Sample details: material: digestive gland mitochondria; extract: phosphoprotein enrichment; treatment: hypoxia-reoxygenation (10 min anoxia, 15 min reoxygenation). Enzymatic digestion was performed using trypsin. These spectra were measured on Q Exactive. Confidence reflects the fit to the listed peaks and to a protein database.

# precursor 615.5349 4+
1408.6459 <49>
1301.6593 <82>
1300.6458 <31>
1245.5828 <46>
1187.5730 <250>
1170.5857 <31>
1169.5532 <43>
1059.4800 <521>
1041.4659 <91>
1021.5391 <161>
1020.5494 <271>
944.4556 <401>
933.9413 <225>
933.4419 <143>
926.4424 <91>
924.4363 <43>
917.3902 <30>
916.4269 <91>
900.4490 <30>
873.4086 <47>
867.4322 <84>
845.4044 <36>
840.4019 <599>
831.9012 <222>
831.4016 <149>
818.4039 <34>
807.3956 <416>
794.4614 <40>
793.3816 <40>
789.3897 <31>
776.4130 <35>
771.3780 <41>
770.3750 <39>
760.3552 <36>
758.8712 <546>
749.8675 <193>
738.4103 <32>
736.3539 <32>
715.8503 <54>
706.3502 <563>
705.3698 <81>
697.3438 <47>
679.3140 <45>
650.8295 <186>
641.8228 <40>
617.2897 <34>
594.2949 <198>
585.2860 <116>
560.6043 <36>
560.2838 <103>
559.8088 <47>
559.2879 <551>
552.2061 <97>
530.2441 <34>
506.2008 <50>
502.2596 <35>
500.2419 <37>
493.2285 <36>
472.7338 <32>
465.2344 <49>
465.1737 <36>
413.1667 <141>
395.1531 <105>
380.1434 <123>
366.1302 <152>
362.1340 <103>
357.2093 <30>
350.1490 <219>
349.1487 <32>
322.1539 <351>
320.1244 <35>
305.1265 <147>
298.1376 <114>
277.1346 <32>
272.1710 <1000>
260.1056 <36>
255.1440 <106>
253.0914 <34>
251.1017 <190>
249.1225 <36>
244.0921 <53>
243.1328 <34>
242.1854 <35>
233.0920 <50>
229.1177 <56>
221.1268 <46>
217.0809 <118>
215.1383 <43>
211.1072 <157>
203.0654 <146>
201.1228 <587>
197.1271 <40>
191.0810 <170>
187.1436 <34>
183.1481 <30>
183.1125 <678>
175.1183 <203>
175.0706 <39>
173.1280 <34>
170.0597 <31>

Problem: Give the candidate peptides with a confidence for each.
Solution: EVSDYWYSEIKDHTFGTEPR
Assignment confidence: very high, 99%
Other possibilities: -

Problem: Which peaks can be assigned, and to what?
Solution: 175.1183 -> y1 | 272.1710 -> y2 | 502.2596 -> y4 | 706.3502 -> y6 | 807.3956 -> y7 | 944.4556 -> y8 | 472.7338 -> y8 2+ | 1059.4800 -> y9 | 530.2441 -> y9 2+ | 1187.5730 -> y10 | 594.2949 -> y10 2+ | 650.8295 -> y11 2+ | 758.8712 -> y13 2+ | 840.4019 -> y14 2+ | 560.6043 -> y14 3+ | 933.4419 -> y15 2+ | 229.1177 -> b2 | 255.1440 -> y2-NH3 | 789.3897 -> y7-H2O | 926.4424 -> y8-H2O | 1041.4659 -> y9-H2O | 585.2860 -> y10-H2O 2+ | 641.8228 -> y11-H2O 2+ | 749.8675 -> y13-H2O 2+ | 831.4016 -> y14-H2O 2+ | 924.4363 -> y15-H2O 2+ | 211.1072 -> b2-H2O | 298.1376 -> b3-H2O | 413.1667 -> b4-H2O | 201.1228 -> a2 | 175.0706 -> int SD-CO | 203.0654 -> int SD | 215.1383 -> int EI-CO | 217.0809 -> int SE | 221.1268 -> int TF-CO | 233.0920 -> int YS-H2O | 242.1854 -> int IK | 243.1328 -> int EI | 249.1225 -> int TF | 251.1017 -> int YS | 253.0914 -> int DH | 322.1539 -> int YW-CO | 350.1490 -> int YW | 357.2093 -> int IKD | 362.1340 -> int YSE-H2O | 366.1302 -> int SDY | 380.1434 -> int YSE | 465.1737 -> int DYW | 493.2285 -> int YSEI | 552.2061 -> int SDYW | 831.9012 -> y14-H2O 2+ M+1 | 933.9413 -> y15 2+ M+1

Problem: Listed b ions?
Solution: b2.

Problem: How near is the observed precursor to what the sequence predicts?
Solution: Calculated m/z: 615.5342; error: +1.1 ppm.

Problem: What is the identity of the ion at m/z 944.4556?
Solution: For m/z 944.4556, the assignment is y8: the last 8 residues (HTFGTEPR), charge 1+.